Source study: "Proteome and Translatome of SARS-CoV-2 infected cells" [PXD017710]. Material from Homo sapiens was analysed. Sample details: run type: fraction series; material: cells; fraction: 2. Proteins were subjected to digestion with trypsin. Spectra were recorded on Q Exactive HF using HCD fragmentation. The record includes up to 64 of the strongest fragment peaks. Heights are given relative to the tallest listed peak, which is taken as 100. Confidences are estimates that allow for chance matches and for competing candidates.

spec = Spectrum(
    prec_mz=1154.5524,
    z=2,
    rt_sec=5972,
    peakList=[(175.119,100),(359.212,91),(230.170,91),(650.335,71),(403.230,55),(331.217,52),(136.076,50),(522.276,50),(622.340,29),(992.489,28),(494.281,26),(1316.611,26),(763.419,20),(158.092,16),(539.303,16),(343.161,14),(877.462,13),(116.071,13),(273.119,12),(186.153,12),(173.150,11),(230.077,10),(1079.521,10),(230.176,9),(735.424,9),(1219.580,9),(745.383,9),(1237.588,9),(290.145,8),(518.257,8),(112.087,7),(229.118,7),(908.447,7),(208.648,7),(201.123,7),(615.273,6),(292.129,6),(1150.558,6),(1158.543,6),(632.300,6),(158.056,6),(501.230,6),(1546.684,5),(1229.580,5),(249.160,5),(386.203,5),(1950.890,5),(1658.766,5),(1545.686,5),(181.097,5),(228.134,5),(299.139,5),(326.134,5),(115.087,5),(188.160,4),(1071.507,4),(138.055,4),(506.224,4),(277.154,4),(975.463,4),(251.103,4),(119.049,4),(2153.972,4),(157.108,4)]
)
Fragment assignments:
| m/z | ion |
|---|---|
| 112.087 | immonium R-NH3 |
| 136.076 | immonium Y |
| 157.108 | y1-H2O |
| 158.092 | y1-NH3 |
| 175.119 | y1 |
| 201.123 | DL-CO internal |
| 228.134 | LN internal |
| 229.118 | DL internal |
| 230.077 | ND internal |
| 230.170 | intact tag |
| 249.160 | YL-CO internal |
| 251.103 | SY internal |
| 273.119 | y2-NH3 |
| 277.154 | YL internal |
| 290.145 | y2 |
| 292.129 | YQ internal |
| 331.217 | a1 |
| 343.161 | LND internal |
| 359.212 | b1 |
| 386.203 | y3-NH3 |
| 403.230 | y3 |
| 494.281 | a2 |
| 501.230 | y4-NH3 |
| 506.224 | YLND internal |
| 518.257 | y4 |
| 522.276 | b2 |
| 615.273 | y5-NH3 |
| 622.340 | a3 |
| 632.300 | y5 |
| 650.335 | b3 |
| 735.424 | a4 |
| 745.383 | y6 |
| 763.419 | b4 |
| 877.462 | b5 |
| 908.447 | y7 |
| 992.489 | b6 |
| 1071.507 | y8 |
| 1079.521 | b7 |
| 1150.558 | b8 |
| 1158.543 | y9 |
| 1219.580 | b9-H2O |
| 1229.580 | y10 |
| 1237.588 | b9 |
| 1316.611 | y11 |
| 1545.686 | y13 |
| 1546.684 | b11-NH3 |
| 1658.766 | y14 |
Possible sequences:
- [TMT6plex]-EYQLNDSASYYLNDLDR (near certain)
Modifications: a TMT 6/10/11-plex tag on the N-terminus | Formula: C98[13C]4H151N24[15N]O36 | Error: +1.9 ppm | Cleavages seen: 16 of 16 | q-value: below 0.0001 | Source protein: Guanine nucleotide-binding protein G(i) subunit alpha-3 (GNAI3, P08754) | Protein's organism: Homo sapiens | Neutral mass: 2307.090 Da